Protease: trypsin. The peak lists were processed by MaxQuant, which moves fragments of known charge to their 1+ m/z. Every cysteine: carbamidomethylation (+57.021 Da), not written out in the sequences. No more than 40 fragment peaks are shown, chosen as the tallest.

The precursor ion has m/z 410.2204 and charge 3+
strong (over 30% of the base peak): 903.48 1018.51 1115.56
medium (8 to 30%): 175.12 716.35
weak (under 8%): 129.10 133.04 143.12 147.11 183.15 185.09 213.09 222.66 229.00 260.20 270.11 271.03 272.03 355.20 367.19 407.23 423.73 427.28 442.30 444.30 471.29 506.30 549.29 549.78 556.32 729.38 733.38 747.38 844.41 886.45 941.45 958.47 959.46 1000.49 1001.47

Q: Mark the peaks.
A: y(1) 175.12 | y(3) 444.30 | y(3)^2 222.66 | y(5) 733.38 | y(5)^2 367.19 | y(6)^2 423.73 | y(7) 903.48 | y(8) 1018.51 | y(9) 1115.56 | y(3)-NH3 427.28 | y(4)-NH3 556.32 | y(5)-NH3 716.35 | y(7)-NH3 886.45 | y(8)-H2O 1000.49 | y(8)-NH3 1001.47 | y(9)-NH3^2 549.78 | a(2) 183.15 | int(PD-CO) 185.09 | int(PD) 213.09 | int(PDG) 270.11 | imm(C(cam)) 133.04

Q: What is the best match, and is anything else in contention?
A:
1. IPDGLCELRR (confidence 99%)

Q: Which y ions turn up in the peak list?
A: y1, y3, y5, y6, y7, y8 and y9.

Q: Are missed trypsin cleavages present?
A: After R9; 1 in total.

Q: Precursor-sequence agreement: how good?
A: Theoretical m/z 410.2204; mass error 0.0 ppm.